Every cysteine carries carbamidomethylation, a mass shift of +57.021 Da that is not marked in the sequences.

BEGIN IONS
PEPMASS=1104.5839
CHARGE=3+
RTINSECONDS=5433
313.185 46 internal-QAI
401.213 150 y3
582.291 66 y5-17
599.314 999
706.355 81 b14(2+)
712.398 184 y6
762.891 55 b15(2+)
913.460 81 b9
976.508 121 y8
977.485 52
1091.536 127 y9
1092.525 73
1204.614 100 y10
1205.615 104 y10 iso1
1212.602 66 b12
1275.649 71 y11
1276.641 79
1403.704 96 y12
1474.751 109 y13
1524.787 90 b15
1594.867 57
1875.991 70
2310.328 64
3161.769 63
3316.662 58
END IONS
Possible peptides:
* LALEGDKGELGEQAILSLAQALDTYIPTPER [0.90]
Mods: none
Formula: C146H239N37O50
Theoretical neutral mass: 3310.7297 Da
Backbone bonds with an ion: 12 of 30
From protein: Elongation factor Tu (tuf, A0A109XX44)
Protein's organism: Alcaligenes xylosoxydans
Measured neutral mass: 3310.730 Da
Order not fixed by the main ion series: L1-E9, L10-E12, Q13-A14, L16-L18, T24-Y25, I26-T28, P29-R31

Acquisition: The study covers Pseudomonas aeruginosa and Achromobacter xylosoxidans. The peptides come from proteins digested with trypsin. The experiment used Q Exactive HF as its mass spectrometer.